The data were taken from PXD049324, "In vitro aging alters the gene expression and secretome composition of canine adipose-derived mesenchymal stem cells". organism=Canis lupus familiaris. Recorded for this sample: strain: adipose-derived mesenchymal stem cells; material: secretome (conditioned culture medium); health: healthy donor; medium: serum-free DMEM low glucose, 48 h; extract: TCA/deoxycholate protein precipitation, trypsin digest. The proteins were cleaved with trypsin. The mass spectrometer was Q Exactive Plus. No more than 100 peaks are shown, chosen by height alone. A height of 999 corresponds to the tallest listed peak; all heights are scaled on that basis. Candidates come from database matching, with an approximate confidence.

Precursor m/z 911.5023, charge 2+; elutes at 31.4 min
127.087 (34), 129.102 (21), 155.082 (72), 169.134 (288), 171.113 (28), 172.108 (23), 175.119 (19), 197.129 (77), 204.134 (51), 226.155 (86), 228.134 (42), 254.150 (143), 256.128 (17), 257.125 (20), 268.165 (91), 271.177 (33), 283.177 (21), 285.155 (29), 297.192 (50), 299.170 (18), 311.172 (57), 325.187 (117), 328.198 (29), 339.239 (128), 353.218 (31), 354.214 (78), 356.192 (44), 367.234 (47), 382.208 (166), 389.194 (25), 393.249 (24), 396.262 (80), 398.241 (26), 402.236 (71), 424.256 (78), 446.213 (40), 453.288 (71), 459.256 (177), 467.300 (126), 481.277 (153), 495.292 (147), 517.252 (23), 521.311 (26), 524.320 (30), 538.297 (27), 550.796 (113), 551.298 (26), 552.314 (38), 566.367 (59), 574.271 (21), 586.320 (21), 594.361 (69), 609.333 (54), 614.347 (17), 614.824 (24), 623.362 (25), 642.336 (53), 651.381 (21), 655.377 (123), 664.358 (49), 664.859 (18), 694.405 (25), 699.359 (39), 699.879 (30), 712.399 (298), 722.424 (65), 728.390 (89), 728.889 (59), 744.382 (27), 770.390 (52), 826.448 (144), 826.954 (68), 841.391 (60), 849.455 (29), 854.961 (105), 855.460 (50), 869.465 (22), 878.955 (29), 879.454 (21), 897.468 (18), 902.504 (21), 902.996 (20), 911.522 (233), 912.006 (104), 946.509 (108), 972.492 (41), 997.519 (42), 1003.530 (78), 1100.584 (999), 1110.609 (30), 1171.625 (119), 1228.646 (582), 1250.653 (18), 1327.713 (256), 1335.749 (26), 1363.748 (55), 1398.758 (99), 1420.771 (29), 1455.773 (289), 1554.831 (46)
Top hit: IGPVGAVGAPGPHGPVGPTGK
Match probability: 99%
Elemental formula: C82H132N24O23
Calculated monoisotopic mass: 1820.9897 Da
Error: +0.2 ppm
Intensity explained: 78%
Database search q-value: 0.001
Protein's organism: Canis lupus
Observed mass: 1820.990 Da
Residues the ladder does not order: P15-V16, P18-T19, G20-K21
Ion assignments: 127.087 = internal GP-CO, 129.102 = y1-H2O, 155.082 = internal GP, 169.134 = internal PV-CO, 171.113 = b2, 197.129 = internal PV, 204.134 = y2, 228.134 = internal VGA, 254.150 = internal GPV, 256.128 = internal GPT, 268.165 = b3, 285.155 = internal GAVG, 299.170 = internal AVGA, 311.172 = internal GPVG, 325.187 = internal PVGA, 339.239 = a4, 367.234 = b4, 389.194 = internal PGPH, 396.262 = a5, 402.236 = y4, 424.256 = b5, 446.213 = internal PGPHG, 459.256 = y5, 467.300 = a6, 481.277 = internal PVGAVG, 495.292 = b6, 550.796 = y12++, 551.298 = y12++ 13C, 566.367 = a7, 586.320 = y13++, 594.361 = b7, 614.824 = y14++, 651.381 = b8, 655.377 = y7, 664.358 = y15++, 664.859 = y15++ 13C, 699.879 = y16++, 712.399 = y8, 722.424 = b9, 728.390 = y17++, 728.889 = y17++ 13C, 826.448 = y19++, 826.954 = y19++ 13C, 849.455 = y9, 854.961 = y20++, 855.460 = y20++ 13C, 902.504 = precursor-H2O++, 946.509 = y10, 1003.530 = y11, 1100.584 = y12, 1110.609 = b13, 1171.625 = y13, 1228.646 = y14, 1327.713 = y15, 1335.749 = a16, 1363.748 = b16, 1398.758 = y16, 1420.771 = b17, 1455.773 = y17, 1554.831 = y18